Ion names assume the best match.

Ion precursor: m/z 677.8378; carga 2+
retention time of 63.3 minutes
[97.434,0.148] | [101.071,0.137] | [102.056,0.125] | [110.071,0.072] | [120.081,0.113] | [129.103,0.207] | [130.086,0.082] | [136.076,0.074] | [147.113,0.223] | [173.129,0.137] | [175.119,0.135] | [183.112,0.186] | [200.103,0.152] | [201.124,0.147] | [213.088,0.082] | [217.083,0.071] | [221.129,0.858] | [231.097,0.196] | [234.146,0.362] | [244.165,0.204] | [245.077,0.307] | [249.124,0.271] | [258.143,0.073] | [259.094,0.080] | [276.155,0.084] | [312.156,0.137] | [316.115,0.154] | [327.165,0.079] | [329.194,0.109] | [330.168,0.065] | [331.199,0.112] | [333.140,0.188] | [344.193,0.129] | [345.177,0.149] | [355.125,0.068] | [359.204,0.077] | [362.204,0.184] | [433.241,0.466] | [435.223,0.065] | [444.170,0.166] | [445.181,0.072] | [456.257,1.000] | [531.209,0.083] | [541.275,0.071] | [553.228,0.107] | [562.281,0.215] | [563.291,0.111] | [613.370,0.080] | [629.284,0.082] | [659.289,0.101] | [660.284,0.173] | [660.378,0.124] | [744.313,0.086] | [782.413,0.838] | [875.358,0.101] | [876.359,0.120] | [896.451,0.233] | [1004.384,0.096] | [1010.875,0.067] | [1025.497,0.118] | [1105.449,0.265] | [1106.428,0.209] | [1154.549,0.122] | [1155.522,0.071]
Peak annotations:
y(1) +R	175.12
y(3) +PS	359.20
y(4) +P	456.26
y(7) +PTQ	782.41
y(8) +N	896.45
y(9) +E	1025.50
y(10) +E	1154.55
b(2) +VT	201.12
b(3) +E	330.17
b(2)-H2O	183.11
b(3)-H2O	312.16
a(2)	173.13
PTQ internal	327.17
Q immonium	101.07
E immonium	102.06
Peptide: VTEENPTQPPSR
Confidence: 99%
Precursor mass error: +6.3 ppm; Matched intensity: 32%; Protein: Protein disulfide isomerase Creld2 (Creld2, Q9CYA0); Position in protein: 336-347; Residues whose order the peaks leave open: V1-T2, P6-Q8, P10-S11

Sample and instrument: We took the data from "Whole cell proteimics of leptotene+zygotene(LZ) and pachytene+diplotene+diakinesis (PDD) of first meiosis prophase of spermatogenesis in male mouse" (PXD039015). Biological source: Mus musculus. Enzymatic digestion was performed using trypsin. Run on Q Exactive Plus, fragmented with HCD.